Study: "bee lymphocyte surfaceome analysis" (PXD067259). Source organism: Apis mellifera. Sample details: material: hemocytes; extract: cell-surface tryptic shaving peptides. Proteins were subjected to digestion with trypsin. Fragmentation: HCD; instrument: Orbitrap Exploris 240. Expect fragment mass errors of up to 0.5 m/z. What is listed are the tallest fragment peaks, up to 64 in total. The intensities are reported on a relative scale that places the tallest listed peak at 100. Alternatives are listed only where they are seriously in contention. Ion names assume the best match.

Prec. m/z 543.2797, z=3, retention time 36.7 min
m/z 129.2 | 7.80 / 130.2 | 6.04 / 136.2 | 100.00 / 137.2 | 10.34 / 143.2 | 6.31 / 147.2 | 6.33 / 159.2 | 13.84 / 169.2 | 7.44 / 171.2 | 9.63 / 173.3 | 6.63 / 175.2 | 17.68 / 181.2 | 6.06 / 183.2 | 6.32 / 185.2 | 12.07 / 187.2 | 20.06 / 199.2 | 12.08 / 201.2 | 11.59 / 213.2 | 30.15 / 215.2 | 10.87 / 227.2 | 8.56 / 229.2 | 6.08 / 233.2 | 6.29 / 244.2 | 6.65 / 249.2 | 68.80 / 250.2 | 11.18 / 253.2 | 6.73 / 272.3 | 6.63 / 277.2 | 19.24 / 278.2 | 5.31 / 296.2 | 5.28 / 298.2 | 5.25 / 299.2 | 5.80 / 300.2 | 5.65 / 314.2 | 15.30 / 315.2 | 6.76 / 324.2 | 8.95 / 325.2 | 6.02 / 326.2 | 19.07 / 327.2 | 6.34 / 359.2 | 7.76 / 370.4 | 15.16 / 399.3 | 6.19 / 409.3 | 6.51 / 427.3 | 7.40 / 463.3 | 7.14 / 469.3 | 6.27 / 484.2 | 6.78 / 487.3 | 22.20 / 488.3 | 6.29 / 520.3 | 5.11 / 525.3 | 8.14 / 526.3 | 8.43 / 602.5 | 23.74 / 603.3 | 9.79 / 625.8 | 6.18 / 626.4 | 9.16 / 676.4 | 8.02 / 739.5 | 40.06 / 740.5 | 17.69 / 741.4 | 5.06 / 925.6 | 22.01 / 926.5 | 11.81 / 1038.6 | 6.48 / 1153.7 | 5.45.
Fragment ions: Y immonium (136.2) | W immonium (159.2) | y1+ (175.2) | y4++ (244.2) | a2+ (249.2) | b2+ (277.2) | y3+ (359.2) | y6++ (370.4) | y7++ (463.3) | y4-H2O+ (469.3) | y4+ (487.3) | y4+ iso1 (488.3) | y5+ (602.5) | y5+ iso1 (603.3) | y11++ (676.4) | y6+ (739.5) | y6+ iso1 (740.5) | y7+ (925.6) | y7+ iso1 (926.5) | y8+ (1038.6) | y9+ (1153.7)
Ranking:
* YLTPDLWHDQALR (confidence 99%)
Formula: C75H110N20O21
Monoisotopic mass: 1626.8154 Da
Precursor mass error: +1.1 ppm
Bond coverage: 9 of 12
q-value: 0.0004
Protein match: Small ribosomal subunit protein uS5 (409326, A0A7M7R3A6)
Organism: Apis mellifera
Precursor neutral mass: 1626.817 Da
Peptide ends: one end was not made by the enzyme
Stretches of unproven order: Y1-L2, T3-P4, A11-L12